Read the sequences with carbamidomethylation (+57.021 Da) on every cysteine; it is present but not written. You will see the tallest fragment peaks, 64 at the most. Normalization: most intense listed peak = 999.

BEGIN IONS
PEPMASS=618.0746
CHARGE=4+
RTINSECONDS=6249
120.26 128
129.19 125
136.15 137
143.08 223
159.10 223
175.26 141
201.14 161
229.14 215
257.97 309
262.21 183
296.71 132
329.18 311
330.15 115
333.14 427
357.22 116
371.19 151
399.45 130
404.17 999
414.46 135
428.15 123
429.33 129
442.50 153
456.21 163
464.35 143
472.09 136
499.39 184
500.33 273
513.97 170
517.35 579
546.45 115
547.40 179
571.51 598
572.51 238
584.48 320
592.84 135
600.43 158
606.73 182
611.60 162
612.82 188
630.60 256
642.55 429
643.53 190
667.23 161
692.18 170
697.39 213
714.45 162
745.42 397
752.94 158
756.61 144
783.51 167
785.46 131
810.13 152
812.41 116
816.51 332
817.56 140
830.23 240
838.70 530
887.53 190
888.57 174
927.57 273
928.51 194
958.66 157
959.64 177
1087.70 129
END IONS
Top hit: AAWVKGGAADVDAAVEAAADLLAASR - almost certain
Formula: C107H173N31O36
Intensity explained: 50%
Backbone bonds with an ion: 18 of 25
From protein: Tungsten-containing formylmethanofuran dehydrogenase, subunit B (Mext_1827, A0ABF7PFG9)
Protein's organism: Methylorubrum extorquens
Precursor neutral mass: 2468.269 Da
Stretches of unproven order: V4-A8, D20-L21
Fragment annotation:
| m/z | ion |
|---|---|
| 175.26 | y1 |
| 262.21 | y2 |
| 333.14 | y3 |
| 404.17 | y4 |
| 517.35 | y5 |
| 745.42 | y7 |
| 816.51 | y8 |
| 887.53 | y9 |
| 958.66 | y10 |
| 1087.70 | y11 |
| 143.08 | b2 |
| 329.18 | b3 |
| 371.19 | b8++ |
| 812.41 | b9 |
| 927.57 | b10 |
| 464.35 | b10++ |
| 513.97 | b11++ |
| 571.51 | b12++ |
| 642.55 | b14++ |
| 692.18 | b15++ |
| 756.61 | b16++ |
| 500.33 | y5-NH3 |
| 159.10 | imm. W |
| 817.56 | y8 iso1 |
| 928.51 | b10 iso1 |

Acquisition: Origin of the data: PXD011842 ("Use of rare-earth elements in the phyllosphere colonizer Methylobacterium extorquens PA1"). This one is from Methylorubrum extorquens PA1. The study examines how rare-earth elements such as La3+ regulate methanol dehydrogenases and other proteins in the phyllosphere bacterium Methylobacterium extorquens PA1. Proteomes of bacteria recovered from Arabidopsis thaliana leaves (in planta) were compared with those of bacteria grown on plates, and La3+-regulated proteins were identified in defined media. Sample conditions: strain: PA1; material: bacterial cells. Protease: trypsin. Tandem mass spectra were obtained on Orbitrap Fusion by means of HCD fragmentation. Fragment tolerance: 0.5 m/z.